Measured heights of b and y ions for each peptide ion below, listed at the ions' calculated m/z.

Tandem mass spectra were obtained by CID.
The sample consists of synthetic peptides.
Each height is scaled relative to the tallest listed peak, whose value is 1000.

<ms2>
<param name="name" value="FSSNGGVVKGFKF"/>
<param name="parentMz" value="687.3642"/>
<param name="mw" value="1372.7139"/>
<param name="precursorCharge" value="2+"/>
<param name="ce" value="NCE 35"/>
<masses>235.108 294.181 322.140 363.221 436.183 441.250 441.266 467.243 493.204 498.271 526.798 540.777 550.226 570.314 604.825 613.830 626.366 649.294 725.434 748.362 824.503 876.457 881.524 933.479 938.546 1052.589 1080.547 1139.621 1208.642 1226.653</masses>
<heights>28 102 16 4 25 31 31 42 39 150 106 48 19 271 1000 318 192 63 205 55 52 58 89 60 108 64 346 48 67 56</heights>
<assignment>"b(2)" "y(2)" "b(3)" "y(6)^2+" "b(4)" "y(3)" "y(8)^2+" "b(10)^2+" "b(5)" "y(4)" "y(10)^2+" "b(11)^2+" "b(6)" "y(11)^2+" "b(12)^2+" "y(12)^2+" "y(5)" "b(7)" "y(6)" "b(8)" "y(7)" "b(9)" "y(8)" "b(10)" "y(9)" "y(10)" "b(11)" "y(11)" "b(12)" "y(12)"</assignment>
</ms2>

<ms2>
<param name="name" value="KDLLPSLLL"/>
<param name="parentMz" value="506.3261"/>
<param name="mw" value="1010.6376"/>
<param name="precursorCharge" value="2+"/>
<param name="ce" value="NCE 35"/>
<masses>244.129 245.186 357.213 358.270 384.237 440.779 445.302 470.297 542.355 567.350 654.382 655.439 767.466 768.523 880.550 883.550</masses>
<heights>15 160 42 17 85 938 27 1000 893 26 21 55 541 199 605 4</heights>
<assignment>"b(2)" "y(2)" "b(3)" "y(3)" "b(7)^2+" "b(8)^2+" "y(4)" "b(4)" "y(5)" "b(5)" "b(6)" "y(6)" "b(7)" "y(7)" "b(8)" "y(8)"</assignment>
</ms2>

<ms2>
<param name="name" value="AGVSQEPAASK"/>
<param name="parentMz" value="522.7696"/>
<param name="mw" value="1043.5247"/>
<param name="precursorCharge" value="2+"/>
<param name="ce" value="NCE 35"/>
<masses>147.113 228.134 234.145 237.140 301.661 305.182 315.166 365.690 376.219 409.206 443.225 458.740 473.272 487.251 572.267 602.314 669.320 730.373 740.357 811.394 817.405 898.427 916.473 973.495</masses>
<heights>2 157 177 2 1 75 104 37 29 222 173 345 631 78 223 535 11 373 75 269 1000 81 19 4</heights>
<assignment>"y(1)" "b(3)" "y(2)" "y(5)^2+" "y(6)^2+" "y(3)" "b(4)" "y(7)^2+" "y(4)" "y(8)^2+" "b(5)" "y(9)^2+" "y(5)" "y(10)^2+" "b(6)" "y(6)" "b(7)" "y(7)" "b(8)" "b(9)" "y(8)" "b(10)" "y(9)" "y(10)"</assignment>
</ms2>

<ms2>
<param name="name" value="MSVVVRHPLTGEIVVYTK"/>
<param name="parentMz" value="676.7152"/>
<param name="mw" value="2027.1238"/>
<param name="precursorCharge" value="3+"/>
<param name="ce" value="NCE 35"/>
<masses>206.116 219.080 248.160 305.184 318.148 336.697 361.726 405.226 411.224 417.217 453.753 454.758 505.282 510.292 510.295 516.285 560.818 561.824 589.329 609.361 610.350 653.850 672.386 710.392 722.445 756.930 759.927 806.464 809.445 809.461 851.487 855.999 890.993 905.533 906.498 908.509 949.049 1009.556 1019.582 1120.630 1122.641 1177.651 1219.693 1306.694 1356.752 1419.778 1617.915</masses>
<heights>1 28 50 2 60 6 3 91 126 51 89 12 6 360 360 24 131 20 31 134 626 269 11 218 76 249 266 528 1000 1000 42 768 149 536 127 283 561 646 21 5 38 8 46 1 4 1 2</heights>
<assignment>"y(3)^2+" "b(2)" "y(2)" "y(5)^2+" "b(3)" "b(6)^2+" "y(6)^2+" "b(7)^2+" "y(3)" "b(4)" "b(8)^2+" "y(8)^2+" "y(9)^2+" "y(4)" "b(9)^2+" "b(5)" "b(10)^2+" "y(10)^2+" "b(11)^2+" "y(5)" "y(11)^2+" "b(12)^2+" "b(6)" "b(13)^2+" "y(6)" "y(13)^2+" "b(14)^2+" "y(14)^2+" "b(7)" "b(15)^2+" "y(7)" "y(15)^2+" "b(16)^2+" "y(16)^2+" "b(8)" "y(8)" "y(17)^2+" "y(9)" "b(9)" "b(10)" "y(10)" "b(11)" "y(11)" "b(12)" "y(12)" "b(13)" "b(15)"</assignment>
</ms2>

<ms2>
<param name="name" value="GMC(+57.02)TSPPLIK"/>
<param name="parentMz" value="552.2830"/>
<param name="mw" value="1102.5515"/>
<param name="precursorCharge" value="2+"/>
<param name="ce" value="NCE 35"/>
<masses>189.069 260.197 284.197 327.713 349.100 373.281 378.237 450.148 458.252 470.334 523.772 537.180 567.386 634.232 654.419 731.285 755.466 844.369 915.497 957.453 1046.537</masses>
<heights>29 52 9 23 178 14 8 128 1000 44 63 337 702 23 309 10 387 86 101 145 1</heights>
<assignment>"b(2)" "y(2)" "y(5)^2+" "y(6)^2+" "b(3)" "y(3)" "y(7)^2+" "b(4)" "y(8)^2+" "y(4)" "y(9)^2+" "b(5)" "y(5)" "b(6)" "y(6)" "b(7)" "y(7)" "b(8)" "y(8)" "b(9)" "y(9)"</assignment>
</ms2>

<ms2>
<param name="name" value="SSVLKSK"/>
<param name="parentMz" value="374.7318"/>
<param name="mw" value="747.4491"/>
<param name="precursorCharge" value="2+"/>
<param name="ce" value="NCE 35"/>
<masses>147.113 175.071 234.145 238.166 258.163 274.140 287.700 331.216 362.240 387.224 475.324 515.319 574.392 602.351 661.424</masses>
<heights>211 291 127 7 2 139 382 298 257 56 1000 16 907 63 60</heights>
<assignment>"y(1)" "b(2)" "y(2)" "y(4)^2+" "b(5)^2+" "b(3)" "y(5)^2+" "y(6)^2+" "y(3)" "b(4)" "y(4)" "b(5)" "y(5)" "b(6)" "y(6)"</assignment>
</ms2>

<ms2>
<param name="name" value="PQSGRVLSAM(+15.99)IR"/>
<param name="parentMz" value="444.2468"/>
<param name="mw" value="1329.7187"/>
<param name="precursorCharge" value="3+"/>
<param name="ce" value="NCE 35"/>
<masses>175.119 218.123 226.119 263.640 288.203 297.157 313.151 313.174 353.699 369.716 370.172 403.234 413.233 435.238 481.284 506.276 509.795 526.273 553.311 578.811 593.308 617.340 625.342 706.392 738.426 805.460 825.458 896.495 1043.530</masses>
<heights>8 1 96 9 5 5 22 22 3 36 36 4 9 21 3 13 48 5 1000 10 49 298 5 7 4 4 1 1 1</heights>
<assignment>"y(1)" "y(3)^2+" "b(2)" "b(5)^2+" "y(2)" "y(5)^2+" "b(3)" "b(6)^2+" "y(6)^2+" "b(7)^2+" "b(4)" "y(7)^2+" "b(8)^2+" "y(3)" "y(8)^2+" "y(4)" "y(9)^2+" "b(5)" "y(10)^2+" "b(11)^2+" "y(5)" "y(11)^2+" "b(6)" "y(6)" "b(7)" "y(7)" "b(8)" "b(9)" "b(10)"</assignment>
</ms2>

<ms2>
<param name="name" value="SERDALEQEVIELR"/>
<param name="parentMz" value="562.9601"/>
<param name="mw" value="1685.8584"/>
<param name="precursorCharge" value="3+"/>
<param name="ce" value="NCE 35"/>
<masses>175.119 187.095 217.082 244.609 265.668 288.203 315.203 336.669 373.183 379.724 401.190 417.246 443.753 465.220 488.210 508.275 530.330 559.247 579.275 600.335 629.398 635.817 657.849 672.331 700.339 735.899 756.881 758.441 800.420 801.374 886.499 929.432 1015.542 1058.475 1157.543 1399.670</masses>
<heights>14 1 5 1 13 81 24 8 11 9 58 185 89 147 8 33 1000 1 246 3 264 133 4 91 96 11 43 139 3 111 41 28 8 34 10 1</heights>
<assignment>"y(1)" "b(3)^2+" "b(2)" "b(4)^2+" "y(4)^2+" "y(2)" "y(5)^2+" "b(6)^2+" "b(3)" "y(6)^2+" "b(7)^2+" "y(3)" "y(7)^2+" "b(8)^2+" "b(4)" "y(8)^2+" "y(4)" "b(5)" "b(10)^2+" "y(10)^2+" "y(5)" "b(11)^2+" "y(11)^2+" "b(6)" "b(12)^2+" "y(12)^2+" "b(13)^2+" "y(6)" "y(13)^2+" "b(7)" "y(7)" "b(8)" "y(8)" "b(9)" "b(10)" "b(12)"</assignment>
</ms2>

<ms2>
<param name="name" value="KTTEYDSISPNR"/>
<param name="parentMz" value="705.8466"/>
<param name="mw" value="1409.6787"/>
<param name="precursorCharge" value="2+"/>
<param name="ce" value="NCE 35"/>
<masses>230.150 289.162 331.198 337.185 386.215 413.185 460.240 473.247 476.230 513.243 586.331 591.275 618.791 623.304 641.799 673.363 738.330 788.390 825.362 938.447 951.453 1025.479 1080.496 1122.531 1181.543 1236.574 1282.591</masses>
<heights>32 14 17 2 227 15 78 635 9 12 222 14 24 128 55 1000 432 472 29 261 586 163 239 13 648 43 750</heights>
<assignment>"b(2)" "y(2)" "b(3)" "y(6)^2+" "y(3)" "b(7)^2+" "b(4)" "y(4)" "y(8)^2+" "b(9)^2+" "y(5)" "y(10)^2+" "b(11)^2+" "b(5)" "y(11)^2+" "y(6)" "b(6)" "y(7)" "b(7)" "b(8)" "y(8)" "b(9)" "y(9)" "b(10)" "y(10)" "b(11)" "y(11)"</assignment>
</ms2>

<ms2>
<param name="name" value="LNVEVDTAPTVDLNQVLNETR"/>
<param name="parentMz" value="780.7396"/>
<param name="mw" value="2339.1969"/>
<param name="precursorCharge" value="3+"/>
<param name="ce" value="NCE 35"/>
<masses>228.134 260.130 276.167 327.203 366.206 405.209 456.245 487.257 519.252 555.314 601.312 632.336 650.846 670.341 701.370 731.405 749.897 785.415 835.939 842.425 859.463 893.453 939.478 942.987 973.506 1007.508 1040.526 1057.042 1086.590 1114.064 1139.594 1201.617 1254.621 1300.686 1367.705 1401.733 1481.748 1498.786 1609.807 1708.875 1821.959</masses>
<heights>59 26 175 94 50 189 212 128 804 465 127 969 205 256 166 562 1000 10 148 785 198 442 110 279 354 203 209 203 77 70 196 189 99 92 32 5 13 40 19 3 6</heights>
<assignment>"b(2)" "y(4)^2+" "y(2)" "b(3)" "y(6)^2+" "y(3)" "b(4)" "y(8)^2+" "y(4)" "b(5)" "y(10)^2+" "y(5)" "y(11)^2+" "b(6)" "y(12)^2+" "y(6)" "y(13)^2+" "y(14)^2+" "y(15)^2+" "b(8)" "y(7)" "y(16)^2+" "b(9)" "y(17)^2+" "y(8)" "y(18)^2+" "b(10)" "y(19)^2+" "y(9)" "y(20)^2+" "b(11)" "y(10)" "b(12)" "y(11)" "b(13)" "y(12)" "b(14)" "y(13)" "b(15)" "b(16)" "b(17)"</assignment>
</ms2>